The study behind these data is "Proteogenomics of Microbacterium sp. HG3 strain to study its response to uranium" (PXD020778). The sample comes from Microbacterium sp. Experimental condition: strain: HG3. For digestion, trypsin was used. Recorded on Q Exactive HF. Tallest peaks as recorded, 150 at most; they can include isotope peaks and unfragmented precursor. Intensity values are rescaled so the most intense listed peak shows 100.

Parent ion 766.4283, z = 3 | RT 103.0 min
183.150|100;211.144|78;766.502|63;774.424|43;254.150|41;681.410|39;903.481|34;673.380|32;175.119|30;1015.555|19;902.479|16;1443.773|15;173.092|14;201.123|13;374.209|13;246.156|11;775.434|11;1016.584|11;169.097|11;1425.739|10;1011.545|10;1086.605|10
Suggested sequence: ATVPIPIYPATSAIQTWQIAR, fairly high, 90%
Mods: none | Monoisotopic mass: 2296.2580 Da | Matched intensity: 69% | Bonds covered: 7 of 20 | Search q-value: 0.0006 | Neutral mass: 2296.263 Da
Interpreted peaks: 183.150 int(PI-CO), 211.144 int(PI), 774.424 y6, 254.150 b3-H2O, 673.380 y5, 175.119 y1, 902.479 y7, 173.092 b2, 201.123 int(TV), 374.209 int(PIY), 246.156 y2, 775.434 y6 13C, 169.097 int(PA), 1425.739 y13-NH3, 1086.605 y9